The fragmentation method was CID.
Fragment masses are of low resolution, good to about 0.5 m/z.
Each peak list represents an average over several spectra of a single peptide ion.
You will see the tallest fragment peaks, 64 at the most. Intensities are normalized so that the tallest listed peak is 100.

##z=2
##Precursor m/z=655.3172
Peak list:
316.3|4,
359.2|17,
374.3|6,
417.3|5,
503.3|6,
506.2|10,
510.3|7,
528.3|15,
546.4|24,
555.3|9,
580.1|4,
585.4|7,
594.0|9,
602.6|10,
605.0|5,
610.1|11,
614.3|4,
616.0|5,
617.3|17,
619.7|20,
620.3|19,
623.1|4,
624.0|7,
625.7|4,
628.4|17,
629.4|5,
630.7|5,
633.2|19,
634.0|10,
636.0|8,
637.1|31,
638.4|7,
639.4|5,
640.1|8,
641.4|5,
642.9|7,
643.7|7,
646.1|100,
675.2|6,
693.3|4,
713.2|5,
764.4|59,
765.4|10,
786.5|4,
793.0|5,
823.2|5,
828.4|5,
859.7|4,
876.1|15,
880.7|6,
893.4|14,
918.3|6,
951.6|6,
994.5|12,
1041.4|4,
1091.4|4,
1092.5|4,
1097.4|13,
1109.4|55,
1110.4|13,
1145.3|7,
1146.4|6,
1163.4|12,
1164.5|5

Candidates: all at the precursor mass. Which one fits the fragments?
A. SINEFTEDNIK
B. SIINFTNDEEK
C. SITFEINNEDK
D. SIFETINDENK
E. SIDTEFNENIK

SIDTEFNENIK (E). The counts of b and y ions that match are 4 for A, 4 for B, 4 for C, 5 for D and 13 for E.

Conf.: very high, 99%
Identified fragments: 374.3 (y3), 417.3 (b4), 503.3 (y4), 528.3 (b5-H2O), 546.4 (y9-H2O(2+) or b5), 555.3 (y9(2+)), 617.3 (y5), 646.1 (prec-H2O(2+)), 675.2 (b6-H2O), 693.3 (b6), 764.4 (y6), 765.4 (y6 iso1), 893.4 (y7), 918.3 (b8-H2O), 994.5 (y8), 1091.4 (y9-H2O), 1092.5 (y9-NH3), 1109.4 (y9), 1110.4 (y9 iso1), 1163.4 (b10), 1164.5 (b10 iso1)